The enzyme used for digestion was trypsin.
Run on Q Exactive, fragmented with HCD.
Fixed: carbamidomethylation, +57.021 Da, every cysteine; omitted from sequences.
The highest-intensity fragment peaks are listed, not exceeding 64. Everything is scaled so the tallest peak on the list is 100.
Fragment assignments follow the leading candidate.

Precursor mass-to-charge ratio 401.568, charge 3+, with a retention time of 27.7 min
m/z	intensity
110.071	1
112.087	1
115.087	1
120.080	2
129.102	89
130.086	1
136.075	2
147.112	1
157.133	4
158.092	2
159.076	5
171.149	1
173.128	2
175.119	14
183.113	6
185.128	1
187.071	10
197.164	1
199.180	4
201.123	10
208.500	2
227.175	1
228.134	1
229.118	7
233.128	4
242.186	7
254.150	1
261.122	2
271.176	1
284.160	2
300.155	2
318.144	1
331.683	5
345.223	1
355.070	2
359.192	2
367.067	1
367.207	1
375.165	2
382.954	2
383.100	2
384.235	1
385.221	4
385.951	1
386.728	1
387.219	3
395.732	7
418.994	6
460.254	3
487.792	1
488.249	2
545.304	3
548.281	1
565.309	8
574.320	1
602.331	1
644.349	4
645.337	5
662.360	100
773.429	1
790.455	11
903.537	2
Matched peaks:
- y6, 662.36
- y1, 175.12
- y7, 790.46
- int. DA, 187.07
- a2, 201.12
- y5, 565.31
- y7^2+, 395.73
- b2, 229.12
- int. LK, 242.19
- y6-NH3, 645.34
- int. DA-CO, 159.08
- y6^2+, 331.68
- int. AL-CO, 157.13
- y4-NH3, 385.22
- int. PY-CO, 233.13
- y10^2+, 545.30
- y7-NH3^2+, 387.22
- int. PYGG, 375.17
- y1-NH3, 158.09
- b3, 300.16
- immonium Y, 136.08
- int. PYGGI, 488.25
- y8, 903.54
- int. PY, 261.12
- int. PYG, 318.14
- int. GGI, 228.13
- y4-H2O, 384.24
- y5-NH3, 548.28
- y9^2+, 487.79
- immonium R-NH3, 112.09
- int. AL, 185.13
- y3, 345.22
- y7-NH3, 773.43
Sequence: IDALKPYGGIR [firm, 99%]
Modified residues: none | Monoisotopic mass: 1201.6819 Da | Matched intensity: 61% | Backbone bonds with an ion: 8 of 10 | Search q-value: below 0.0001 | Neutral mass: 1201.682 Da